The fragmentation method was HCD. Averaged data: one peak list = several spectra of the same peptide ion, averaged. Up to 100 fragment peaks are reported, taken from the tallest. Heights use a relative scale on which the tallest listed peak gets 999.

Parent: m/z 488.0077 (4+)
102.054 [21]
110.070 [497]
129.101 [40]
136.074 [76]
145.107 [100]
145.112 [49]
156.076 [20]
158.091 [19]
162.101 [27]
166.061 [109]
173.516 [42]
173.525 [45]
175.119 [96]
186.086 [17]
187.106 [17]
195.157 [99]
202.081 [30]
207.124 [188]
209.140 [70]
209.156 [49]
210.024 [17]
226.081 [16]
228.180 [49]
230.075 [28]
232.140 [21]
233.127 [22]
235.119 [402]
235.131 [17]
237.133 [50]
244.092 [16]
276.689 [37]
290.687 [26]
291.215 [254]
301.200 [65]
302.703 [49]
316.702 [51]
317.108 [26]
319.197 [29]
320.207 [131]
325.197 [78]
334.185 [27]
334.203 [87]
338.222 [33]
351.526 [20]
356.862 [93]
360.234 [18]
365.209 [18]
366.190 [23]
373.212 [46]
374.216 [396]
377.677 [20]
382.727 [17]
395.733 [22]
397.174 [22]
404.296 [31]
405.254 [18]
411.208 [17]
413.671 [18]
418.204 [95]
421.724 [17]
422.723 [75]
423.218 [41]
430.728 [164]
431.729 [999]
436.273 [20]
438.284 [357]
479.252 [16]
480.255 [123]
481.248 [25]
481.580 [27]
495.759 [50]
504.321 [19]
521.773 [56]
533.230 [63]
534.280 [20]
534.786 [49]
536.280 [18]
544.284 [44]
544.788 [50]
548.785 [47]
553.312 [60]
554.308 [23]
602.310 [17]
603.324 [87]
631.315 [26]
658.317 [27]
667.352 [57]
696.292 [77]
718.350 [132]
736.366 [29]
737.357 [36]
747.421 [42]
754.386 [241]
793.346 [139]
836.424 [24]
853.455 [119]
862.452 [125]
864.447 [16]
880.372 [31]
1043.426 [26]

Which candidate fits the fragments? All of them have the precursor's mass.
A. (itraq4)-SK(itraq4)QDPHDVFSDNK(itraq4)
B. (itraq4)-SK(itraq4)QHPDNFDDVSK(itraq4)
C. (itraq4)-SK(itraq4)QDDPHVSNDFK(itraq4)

C, i.e. (itraq4)-SK(itraq4)QDDPHVSNDFK(itraq4). Count of matched b and y ions: 11 for A, 4 for B and 18 for C.

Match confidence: very strong
Annotation:
ion	m/z
H immonium	110.070
whole tag	145.107
int VS	187.106
int SN	202.081
int PH-CO	207.124
int HV-CO	209.140
int ND	230.075
b1	232.140
int PH	235.119
int HV	237.133
int QD	244.092
y1	291.215
b3²⁺	316.702
int SND	317.108
y4²⁺	334.185
b4-H2O²⁺	365.209
b7³⁺	366.190
b4²⁺	374.216
b5-H2O²⁺	422.723
b5-NH3²⁺	423.218
b5²⁺	431.729
y2	438.284
b6²⁺	480.255
y7²⁺	495.759
y3-NH3	536.280
y8²⁺	544.284
y8²⁺ isotope	544.788
b7²⁺	548.785
y3	553.312
y3 isotope	554.308
int K(itraq4)QDD	631.315
y4	667.352
y5-NH3	737.357
b4	747.421
y5	754.386
y6-NH3	836.424
y6	853.455
b5	862.452